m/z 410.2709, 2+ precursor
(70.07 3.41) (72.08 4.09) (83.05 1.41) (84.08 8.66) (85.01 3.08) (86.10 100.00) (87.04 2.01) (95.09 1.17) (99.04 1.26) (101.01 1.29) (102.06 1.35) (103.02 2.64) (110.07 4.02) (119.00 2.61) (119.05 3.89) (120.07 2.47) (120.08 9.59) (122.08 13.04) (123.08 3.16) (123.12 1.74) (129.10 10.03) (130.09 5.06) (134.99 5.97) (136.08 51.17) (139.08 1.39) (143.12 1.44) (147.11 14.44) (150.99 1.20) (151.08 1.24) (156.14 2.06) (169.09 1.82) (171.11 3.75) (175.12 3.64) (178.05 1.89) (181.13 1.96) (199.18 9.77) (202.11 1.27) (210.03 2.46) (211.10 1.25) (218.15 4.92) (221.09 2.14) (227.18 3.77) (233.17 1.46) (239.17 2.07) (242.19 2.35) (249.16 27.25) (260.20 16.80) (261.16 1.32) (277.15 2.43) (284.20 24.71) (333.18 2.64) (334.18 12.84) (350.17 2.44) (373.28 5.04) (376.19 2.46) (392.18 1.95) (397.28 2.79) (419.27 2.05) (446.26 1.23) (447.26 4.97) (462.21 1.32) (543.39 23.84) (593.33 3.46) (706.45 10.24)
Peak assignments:
* 147.11 = y1+ +K
* 260.20 = y2+ +L
* 373.28 = y3+ +L
* 543.39 = y5+ +GL
* 706.45 = y6+ +Y
* 277.15 = b2+ +LY
* 334.18 = b3+ +G
* 447.26 = b4+ +L
* 129.10 = y1-H2O+
* 130.09 = y1-NH3+
* 242.19 = y2-H2O+
* 249.16 = a2+
* 419.27 = a4+
* 143.12 = int. GL-CO
* 171.11 = int. GL
* 199.18 = int. LL-CO
* 221.09 = int. YG
* 227.18 = int. LL
* 284.20 = int. GLL
* 397.28 = int. GLLL
* 84.08 = Imm-K-NH3
* 86.10 = Imm-L/I
* 136.08 = Imm-Y
Suggested sequence: LYGLLLK (prob. 0.98)
PTMs: none
Formula: C41H70N8O9
Matched intensity: 75%
Bonds covered: 6 of 6
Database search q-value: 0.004
Source protein: NAD-specific glutamate dehydrogenase (GDH2, P33327)
Position in protein: 259-265
Organism: Saccharomyces cerevisiae
Neutral mass: 818.527 Da
Order not shown by the fragments: none

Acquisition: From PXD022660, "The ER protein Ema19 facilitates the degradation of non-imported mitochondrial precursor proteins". The study covers Chlamydomonas reinhardtii and Saccharomyces cerevisiae. The sample: material: cell lysate; medium: full medium with 2% glucose; extract: GFP-Trap co-immunoprecipitation, on-bead tryptic digest. The digestion used trypsin. The instrument was Q Exactive HF. Charge deconvolution was applied to those fragments whose charge was readable.